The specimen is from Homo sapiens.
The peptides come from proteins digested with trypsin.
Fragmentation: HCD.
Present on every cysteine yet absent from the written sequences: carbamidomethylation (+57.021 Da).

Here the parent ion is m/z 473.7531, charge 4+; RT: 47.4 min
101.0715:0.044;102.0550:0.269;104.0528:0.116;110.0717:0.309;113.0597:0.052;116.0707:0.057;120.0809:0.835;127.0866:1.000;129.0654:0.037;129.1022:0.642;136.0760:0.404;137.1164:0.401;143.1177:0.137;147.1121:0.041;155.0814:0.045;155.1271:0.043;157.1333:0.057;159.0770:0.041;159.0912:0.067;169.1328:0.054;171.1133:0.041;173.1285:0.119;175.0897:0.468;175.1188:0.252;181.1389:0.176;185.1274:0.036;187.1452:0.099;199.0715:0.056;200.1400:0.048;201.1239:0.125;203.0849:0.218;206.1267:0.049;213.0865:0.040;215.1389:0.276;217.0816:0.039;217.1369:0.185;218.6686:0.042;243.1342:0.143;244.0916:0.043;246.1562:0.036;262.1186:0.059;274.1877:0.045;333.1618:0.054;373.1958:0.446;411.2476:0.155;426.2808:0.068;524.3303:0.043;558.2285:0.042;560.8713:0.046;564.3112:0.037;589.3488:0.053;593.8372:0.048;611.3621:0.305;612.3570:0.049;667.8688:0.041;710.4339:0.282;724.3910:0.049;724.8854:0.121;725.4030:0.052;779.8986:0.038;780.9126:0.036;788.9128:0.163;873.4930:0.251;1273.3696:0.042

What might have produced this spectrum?
AMIENFNAKYVSLHVR (0.99)

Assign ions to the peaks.
imm E 102.0550, imm M 104.0528, imm H 110.0717, imm F 120.0809, imm Y 136.0760, int(SL-CO) 173.1285, a2 175.0897, y1 175.1188, int(AK) 200.1400, int(SL) 201.1239, b2 203.0849, y3++ 206.1267, int(IE-CO) 215.1389, int(IE) 243.1342, int(EN) 244.0916, int(NF) 262.1186, y2 274.1877, y3 411.2476, y4 524.3303, y10++ 593.8372, y5 611.3621, y6 710.4339, y12++ 724.3910, y13++ 788.9128, y7 873.4930